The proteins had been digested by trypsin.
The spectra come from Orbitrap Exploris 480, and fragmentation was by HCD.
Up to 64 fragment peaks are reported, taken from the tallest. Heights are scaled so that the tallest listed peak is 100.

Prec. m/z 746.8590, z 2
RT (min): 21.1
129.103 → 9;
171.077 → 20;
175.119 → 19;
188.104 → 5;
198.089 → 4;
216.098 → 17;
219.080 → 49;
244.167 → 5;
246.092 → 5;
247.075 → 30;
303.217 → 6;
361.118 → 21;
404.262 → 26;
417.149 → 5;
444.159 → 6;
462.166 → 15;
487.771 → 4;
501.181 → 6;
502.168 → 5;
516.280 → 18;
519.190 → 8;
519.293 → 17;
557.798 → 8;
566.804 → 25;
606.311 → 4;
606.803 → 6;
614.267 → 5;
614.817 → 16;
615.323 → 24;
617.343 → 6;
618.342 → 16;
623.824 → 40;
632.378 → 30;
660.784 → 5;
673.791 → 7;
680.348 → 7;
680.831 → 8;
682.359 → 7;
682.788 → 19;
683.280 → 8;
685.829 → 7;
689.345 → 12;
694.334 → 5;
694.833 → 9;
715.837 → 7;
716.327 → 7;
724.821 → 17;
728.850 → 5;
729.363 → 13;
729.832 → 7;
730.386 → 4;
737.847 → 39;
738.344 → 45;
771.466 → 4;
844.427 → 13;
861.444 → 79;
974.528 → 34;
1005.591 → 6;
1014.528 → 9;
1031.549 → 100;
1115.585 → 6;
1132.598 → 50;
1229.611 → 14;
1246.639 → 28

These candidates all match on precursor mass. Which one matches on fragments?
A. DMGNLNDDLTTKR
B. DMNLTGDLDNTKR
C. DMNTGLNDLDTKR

The peptide is DMNTGLNDLDTKR (C).

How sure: very high, 99%
What each peak is: 175.119 (y1), 188.104 (int NT-CO), 198.089 (int NT-H2O), 216.098 (int NT), 219.080 (a2), 246.092 (int MN), 247.075 (b2), 303.217 (y2), 361.118 (b3), 404.262 (y3), 444.159 (b4-H2O), 462.166 (b4), 487.771 (y8(2+)), 501.181 (b5-H2O), 502.168 (b5-NH3), 516.280 (y9(2+)), 519.190 (b5), 519.293 (y4), 557.798 (y10-H2O(2+)), 566.804 (y10(2+)), 614.267 (b6-H2O), 614.817 (y11-H2O(2+)), 615.323 (y11-H2O(2+)+i), 623.824 (y11(2+)), 632.378 (y5), 680.348 (y12-H2O(2+)), 680.831 (y12-NH3(2+)), 689.345 (y12(2+)), 737.847 (parent-H2O(2+)), 738.344 (parent-NH3(2+)), 844.427 (y7-NH3), 861.444 (y7), 974.528 (y8), 1014.528 (y9-NH3), 1031.549 (y9), 1115.585 (y10-NH3), 1132.598 (y10), 1229.611 (y11-NH3), 1246.639 (y11)